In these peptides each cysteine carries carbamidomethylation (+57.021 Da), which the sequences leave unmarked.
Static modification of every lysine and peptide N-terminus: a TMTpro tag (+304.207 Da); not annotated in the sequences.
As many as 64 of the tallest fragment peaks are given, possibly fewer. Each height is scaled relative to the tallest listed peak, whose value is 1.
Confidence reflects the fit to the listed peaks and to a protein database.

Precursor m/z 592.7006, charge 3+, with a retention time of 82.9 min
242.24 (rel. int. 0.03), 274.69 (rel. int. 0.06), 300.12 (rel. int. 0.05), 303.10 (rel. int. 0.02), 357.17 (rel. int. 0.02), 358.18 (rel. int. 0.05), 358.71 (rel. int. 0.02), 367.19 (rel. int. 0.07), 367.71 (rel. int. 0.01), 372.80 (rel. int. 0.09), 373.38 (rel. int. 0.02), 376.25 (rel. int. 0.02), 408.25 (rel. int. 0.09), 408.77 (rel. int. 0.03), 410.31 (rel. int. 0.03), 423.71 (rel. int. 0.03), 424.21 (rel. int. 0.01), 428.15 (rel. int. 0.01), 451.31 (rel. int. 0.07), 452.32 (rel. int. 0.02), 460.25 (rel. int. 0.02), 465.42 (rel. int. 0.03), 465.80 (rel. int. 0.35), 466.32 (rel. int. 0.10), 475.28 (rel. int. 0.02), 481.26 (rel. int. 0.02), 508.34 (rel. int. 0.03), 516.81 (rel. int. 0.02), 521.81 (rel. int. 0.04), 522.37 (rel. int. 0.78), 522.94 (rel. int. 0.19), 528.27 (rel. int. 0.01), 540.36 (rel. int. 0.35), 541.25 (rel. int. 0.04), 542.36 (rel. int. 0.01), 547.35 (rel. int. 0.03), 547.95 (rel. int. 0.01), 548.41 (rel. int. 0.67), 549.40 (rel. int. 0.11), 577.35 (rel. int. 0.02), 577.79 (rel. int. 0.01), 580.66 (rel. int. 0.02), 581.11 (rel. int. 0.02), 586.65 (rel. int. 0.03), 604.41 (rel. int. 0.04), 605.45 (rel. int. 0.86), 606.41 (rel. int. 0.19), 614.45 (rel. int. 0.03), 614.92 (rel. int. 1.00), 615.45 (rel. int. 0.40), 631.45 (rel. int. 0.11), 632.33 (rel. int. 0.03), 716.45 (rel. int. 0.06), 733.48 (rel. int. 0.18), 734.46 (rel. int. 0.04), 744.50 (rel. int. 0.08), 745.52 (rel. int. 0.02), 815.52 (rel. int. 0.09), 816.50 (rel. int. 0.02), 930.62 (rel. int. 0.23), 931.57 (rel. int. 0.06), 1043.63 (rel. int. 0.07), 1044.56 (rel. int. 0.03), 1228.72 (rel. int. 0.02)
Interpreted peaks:
451.31: y1
548.41: y2
274.69: y2^2
605.45: y3
733.48: y4
367.19: y4^2
423.71: y5^2
516.81: y7^2
376.25: b1
631.45: b4
744.50: b5
372.80: b5^2
815.52: b6
408.25: b6^2
930.62: b7
465.80: b7^2
1043.63: b8
522.37: b8^2
1228.72: b10
614.92: b10^2
452.32: y1 isotope
549.40: y2 isotope
606.41: y3 isotope
632.33: b4 isotope
734.46: y4 isotope
745.52: b5 isotope
816.50: b6 isotope
931.57: b7 isotope
1044.56: b8 isotope
First choice: AVGVLADLQGPK (0.99)
Modified residues: only the fixed ones
Molecular formula: C68[13C]14H140N16[15N]4O22
Calculated monoisotopic mass: 1775.0802 Da
Order not fixed by the main ion series: V2-V4

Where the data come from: Origin (species): Streptomyces formicae. Proteins were subjected to digestion with trypsin. How were the spectra acquired? On Orbitrap Eclipse, using CID. Fragments were measured at unit resolution, so match them within 0.5 m/z.